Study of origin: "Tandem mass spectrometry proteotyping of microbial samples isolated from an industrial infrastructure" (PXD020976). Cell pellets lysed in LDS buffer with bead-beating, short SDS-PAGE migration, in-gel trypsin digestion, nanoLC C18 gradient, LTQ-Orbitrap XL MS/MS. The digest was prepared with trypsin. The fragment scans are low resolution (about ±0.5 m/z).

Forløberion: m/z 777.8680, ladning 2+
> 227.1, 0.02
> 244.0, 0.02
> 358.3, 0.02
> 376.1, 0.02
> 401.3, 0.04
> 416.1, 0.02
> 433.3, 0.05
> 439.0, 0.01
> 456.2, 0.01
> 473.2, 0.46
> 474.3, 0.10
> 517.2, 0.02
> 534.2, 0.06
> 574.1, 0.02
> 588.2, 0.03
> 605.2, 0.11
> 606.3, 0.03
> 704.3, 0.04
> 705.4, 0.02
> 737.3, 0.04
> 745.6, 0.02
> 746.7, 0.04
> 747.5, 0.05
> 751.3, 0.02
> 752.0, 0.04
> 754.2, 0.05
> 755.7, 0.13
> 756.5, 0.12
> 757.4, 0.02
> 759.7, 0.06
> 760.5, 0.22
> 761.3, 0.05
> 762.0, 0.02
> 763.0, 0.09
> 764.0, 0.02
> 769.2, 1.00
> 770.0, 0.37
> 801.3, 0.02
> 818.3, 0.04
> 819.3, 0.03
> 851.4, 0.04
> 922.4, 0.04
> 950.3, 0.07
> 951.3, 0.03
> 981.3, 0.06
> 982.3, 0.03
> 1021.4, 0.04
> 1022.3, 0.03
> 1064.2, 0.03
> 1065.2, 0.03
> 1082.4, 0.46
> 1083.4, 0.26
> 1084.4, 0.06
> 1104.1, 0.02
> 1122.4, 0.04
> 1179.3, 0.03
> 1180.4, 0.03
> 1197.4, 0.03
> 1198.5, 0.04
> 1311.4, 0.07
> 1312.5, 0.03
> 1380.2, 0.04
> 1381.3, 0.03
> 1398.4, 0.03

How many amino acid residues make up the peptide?
14 amino acid residues.

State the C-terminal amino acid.
R, arginine.

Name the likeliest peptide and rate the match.
SRNDTYNVATGSNR (0.99)

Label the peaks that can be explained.
precursor-H2O^2: 769.2
b4: 473.2
y10: 1082.4
y10 isotope: 1083.4
y6: 605.2
b4 isotope: 474.3
y12: 1311.4
b8: 950.3
y5: 534.2
y9: 981.3
b9: 1021.4
b10: 1122.4
y8: 818.3
y7: 704.3
b7: 851.4
a8: 922.4
b6: 737.3
b9 isotope: 1022.3
b8 isotope: 951.3
y6 isotope: 606.3
y11: 1197.4
y12 isotope: 1312.5
y9 isotope: 982.3
y6-NH3: 588.2
b5: 574.1
y5-NH3: 517.2
b2: 244.0
y3: 376.1
y7 isotope: 705.4
y8-NH3: 801.3
b2-NH3: 227.1
b4-NH3: 456.2

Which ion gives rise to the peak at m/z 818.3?
Identity of m/z 818.3: y8 - the last 8 residues (NVATGSNR), charge 1+.

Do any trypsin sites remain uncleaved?
Yes, 1; the enzyme did not cut after R2.